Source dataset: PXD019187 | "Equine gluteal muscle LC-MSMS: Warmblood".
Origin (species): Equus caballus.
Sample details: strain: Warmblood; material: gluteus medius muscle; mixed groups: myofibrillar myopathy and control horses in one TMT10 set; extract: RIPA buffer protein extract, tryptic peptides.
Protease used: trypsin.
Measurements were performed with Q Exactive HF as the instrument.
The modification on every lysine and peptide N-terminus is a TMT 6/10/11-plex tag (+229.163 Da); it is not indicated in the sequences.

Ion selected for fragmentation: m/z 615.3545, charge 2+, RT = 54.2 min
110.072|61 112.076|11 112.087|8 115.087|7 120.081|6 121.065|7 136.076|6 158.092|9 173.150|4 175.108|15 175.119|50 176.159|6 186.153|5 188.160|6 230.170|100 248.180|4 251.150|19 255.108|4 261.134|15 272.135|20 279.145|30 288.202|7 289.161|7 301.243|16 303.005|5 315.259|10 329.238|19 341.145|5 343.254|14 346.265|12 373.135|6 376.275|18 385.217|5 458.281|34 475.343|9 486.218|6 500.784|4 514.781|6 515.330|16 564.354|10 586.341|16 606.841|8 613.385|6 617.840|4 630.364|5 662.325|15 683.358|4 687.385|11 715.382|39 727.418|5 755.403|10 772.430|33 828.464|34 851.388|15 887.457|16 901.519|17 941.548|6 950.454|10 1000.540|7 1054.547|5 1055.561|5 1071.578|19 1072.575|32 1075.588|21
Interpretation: IDQELINR
Probability: 0.99
PTMs: only the fixed ones | Molecular formula: C50[13C]4H93N14[15N]O17 | Error: -2.8 ppm | Intensity explained: 48% | Backbone bonds with an ion: 7 of 7 | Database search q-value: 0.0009 | Protein match: Tryptophan--tRNA ligase, cytoplasmic (WARS1, A0A9L0R368) | Location: 107-114 | Species: Equus caballus | Neutral mass: 1228.694 Da | Order not shown by the fragments: none
Matched peaks: R-NH3 immonium at 112.087; y1-NH3 at 158.092; y1 at 175.119; intact tag at 230.170; y2-NH3 at 272.135; y2 at 289.161; a1 at 315.259; b1 at 343.254; int DQE at 373.135; y3-NH3 at 385.217; b2 at 458.281; int DQEL at 486.218; y4 at 515.330; b3 at 586.341; precursor-NH3(2+) at 606.841; a4 at 687.385; b4 at 715.382; y6-NH3 at 755.403; y6 at 772.430; b5 at 828.464; y7 at 887.457; b6 at 941.548